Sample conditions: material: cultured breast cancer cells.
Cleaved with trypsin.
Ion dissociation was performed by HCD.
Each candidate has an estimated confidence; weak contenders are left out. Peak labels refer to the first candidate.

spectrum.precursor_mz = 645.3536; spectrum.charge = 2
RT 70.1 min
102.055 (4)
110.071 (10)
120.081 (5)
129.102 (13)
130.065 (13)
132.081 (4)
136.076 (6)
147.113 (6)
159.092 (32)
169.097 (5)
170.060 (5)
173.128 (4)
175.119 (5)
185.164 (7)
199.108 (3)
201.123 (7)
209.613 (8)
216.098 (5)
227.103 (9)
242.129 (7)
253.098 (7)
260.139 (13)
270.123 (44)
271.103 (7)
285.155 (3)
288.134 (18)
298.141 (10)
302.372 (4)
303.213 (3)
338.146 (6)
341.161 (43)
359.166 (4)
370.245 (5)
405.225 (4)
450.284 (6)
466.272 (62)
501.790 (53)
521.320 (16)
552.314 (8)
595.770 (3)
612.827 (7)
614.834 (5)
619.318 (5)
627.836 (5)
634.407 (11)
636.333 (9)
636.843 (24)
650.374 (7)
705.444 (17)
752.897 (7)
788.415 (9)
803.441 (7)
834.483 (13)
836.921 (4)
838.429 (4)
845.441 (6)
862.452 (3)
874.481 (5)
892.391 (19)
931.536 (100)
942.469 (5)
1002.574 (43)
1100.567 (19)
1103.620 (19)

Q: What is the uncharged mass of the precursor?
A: A neutral mass of 1288.693 Da follows from (m/z − 1.00728) × 2.

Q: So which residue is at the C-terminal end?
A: Lysine (K).

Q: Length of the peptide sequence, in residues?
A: 11 residues.

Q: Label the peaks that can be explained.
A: y8 931.536 | y8 2+ 466.272 | y9 2+ 501.790 | b2-H2O 270.123 | b3-H2O 341.161 | y9 1002.574 | immonium W 159.092 | prec-NH3 2+ 636.843 | y10 1103.620 | b2 288.134 | y6 705.444 | y4 521.320 | y1-H2O 129.102 | y7 834.483 | a2 260.139 | y5 634.407 | internal-APE 298.141 | internal-PE 227.103 | y10 2+ 552.314 | y1 147.113 | y3 450.284 | immonium F 120.081 | internal-AP 169.097 | immonium E 102.055 | internal-PE-CO 199.108 | y2 303.213

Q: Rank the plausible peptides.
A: WTAPEAIAFRK
Confidence: 0.99

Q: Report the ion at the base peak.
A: Ion y8 is the peak at m/z 931.536: the last 8 residues (PEAIAFRK), charge 1+.